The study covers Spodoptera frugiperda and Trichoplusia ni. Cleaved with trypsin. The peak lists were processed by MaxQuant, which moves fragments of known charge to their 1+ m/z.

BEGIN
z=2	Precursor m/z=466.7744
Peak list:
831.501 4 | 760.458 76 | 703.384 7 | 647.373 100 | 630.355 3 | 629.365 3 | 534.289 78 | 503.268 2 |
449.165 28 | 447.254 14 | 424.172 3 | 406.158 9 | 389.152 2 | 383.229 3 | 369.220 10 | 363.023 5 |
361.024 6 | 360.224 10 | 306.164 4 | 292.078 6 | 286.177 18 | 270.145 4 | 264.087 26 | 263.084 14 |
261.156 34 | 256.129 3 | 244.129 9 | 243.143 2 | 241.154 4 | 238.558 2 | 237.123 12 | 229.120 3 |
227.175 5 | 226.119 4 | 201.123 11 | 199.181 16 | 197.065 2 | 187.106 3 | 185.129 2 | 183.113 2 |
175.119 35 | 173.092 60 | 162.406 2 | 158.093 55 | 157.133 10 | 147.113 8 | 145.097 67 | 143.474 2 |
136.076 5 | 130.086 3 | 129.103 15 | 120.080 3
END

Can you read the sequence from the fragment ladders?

Neutral mass 931.534 Da (precursor m/z 466.7744, 2+).

The y-ion series, read from the C-terminus, with a start of 19.018 (water plus a proton):
y1 147.113: +128.095 = K
y2 261.156: +114.043 = N
y3 360.224: +99.068 = V
y4 447.254: +87.030 = S
y5 534.289: +87.035 = S
y6 647.373: +113.084 = L/I
y7 760.458: +113.085 = L/I
y8 831.501: +71.043 = A
How far from the last y ion to MH+? 101.04 = T

b ladder as read from the N-terminus, with a proton (1.007) as the base:
b2 173.092: +172.085 = a gap (could be A + T, in either order)
b3 286.177: +113.085 = L/I

TAILSSVNK, calculated mass 931.534 Da, is the peptide that was matched. The ladders do not distinguish L from I.

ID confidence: 99%
Interpreted peaks: 147.113 (y1), 261.156 (y2), 360.224 (y3), 447.254 (y4), 534.289 (y5), 647.373 (y6), 760.458 (y7), 831.501 (y8), 173.092 (b2), 286.177 (b3), 129.103 (y1-H2O), 130.086 (y1-NH3), 244.129 (y2-NH3), 629.365 (y6-H2O), 145.097 (a2), 157.133 (internal AI-CO), 183.113 (internal LS-H2O), 185.129 (internal AI), 187.106 (internal SV), 199.181 (internal IL-CO), 201.123 (internal LS), 227.175 (internal IL)